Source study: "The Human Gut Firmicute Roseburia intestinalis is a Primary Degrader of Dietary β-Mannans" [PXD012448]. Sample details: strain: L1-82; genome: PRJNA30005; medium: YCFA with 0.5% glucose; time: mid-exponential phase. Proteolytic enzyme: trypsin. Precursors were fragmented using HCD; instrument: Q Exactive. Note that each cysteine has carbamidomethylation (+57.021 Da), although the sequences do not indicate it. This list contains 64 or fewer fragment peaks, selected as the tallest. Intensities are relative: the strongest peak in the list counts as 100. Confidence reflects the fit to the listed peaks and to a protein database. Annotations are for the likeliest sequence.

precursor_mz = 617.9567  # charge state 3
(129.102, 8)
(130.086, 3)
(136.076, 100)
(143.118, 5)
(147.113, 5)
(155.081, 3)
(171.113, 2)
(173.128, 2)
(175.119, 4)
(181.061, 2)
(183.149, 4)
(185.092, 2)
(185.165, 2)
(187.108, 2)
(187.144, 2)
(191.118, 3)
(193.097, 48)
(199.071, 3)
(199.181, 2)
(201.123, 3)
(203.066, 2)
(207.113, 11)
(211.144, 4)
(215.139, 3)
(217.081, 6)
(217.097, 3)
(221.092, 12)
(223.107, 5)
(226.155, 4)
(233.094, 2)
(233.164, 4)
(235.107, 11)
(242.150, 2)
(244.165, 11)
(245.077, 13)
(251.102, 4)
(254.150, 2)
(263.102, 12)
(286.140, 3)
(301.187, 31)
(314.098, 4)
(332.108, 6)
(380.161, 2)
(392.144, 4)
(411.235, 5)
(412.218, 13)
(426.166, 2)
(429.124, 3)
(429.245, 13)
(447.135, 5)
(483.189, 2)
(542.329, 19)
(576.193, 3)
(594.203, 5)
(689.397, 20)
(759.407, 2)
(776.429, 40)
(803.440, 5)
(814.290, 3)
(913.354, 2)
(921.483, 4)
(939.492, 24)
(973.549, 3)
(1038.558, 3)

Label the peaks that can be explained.
* 129.10 = y1-H2O
* 130.09 = y1-NH3
* 136.08 = immonium Y
* 147.11 = y1
* 155.08 = internal GP
* 193.10 = a2
* 199.07 = internal ES-H2O
* 203.07 = internal SD
* 207.11 = internal SF-CO
* 217.08 = internal ES
* 217.10 = internal SF-H2O
* 221.09 = b2
* 223.11 = internal YS-CO
* 226.16 = y2-H2O
* 235.11 = internal SF
* 242.15 = internal LQ
* 244.17 = y2
* 245.08 = internal DE
* 251.10 = internal YS
* 263.10 = internal FD
* 301.19 = y3
* 314.10 = internal DES-H2O
* 332.11 = internal DES
* 392.14 = internal FDE
* 411.24 = y4-H2O
* 412.22 = y4-NH3
* 426.17 = internal YFD
* 429.25 = y4
* 447.14 = internal DESD
* 483.19 = b4
* 542.33 = y5
* 689.40 = y6
* 759.41 = y7-NH3
* 776.43 = y7
* 814.29 = b7
* 913.35 = b8
* 921.48 = y8-H2O
* 939.49 = y8
* 1038.56 = y9

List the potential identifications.
GYFDESDVYSFLQGPK [99%]

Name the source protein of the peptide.
Peptidase C39-like domain-containing protein (RIL182_01041, C7G6M4), residues 89 to 104.

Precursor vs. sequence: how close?
Theory gives m/z 617.9527; the error is then +6.5 ppm.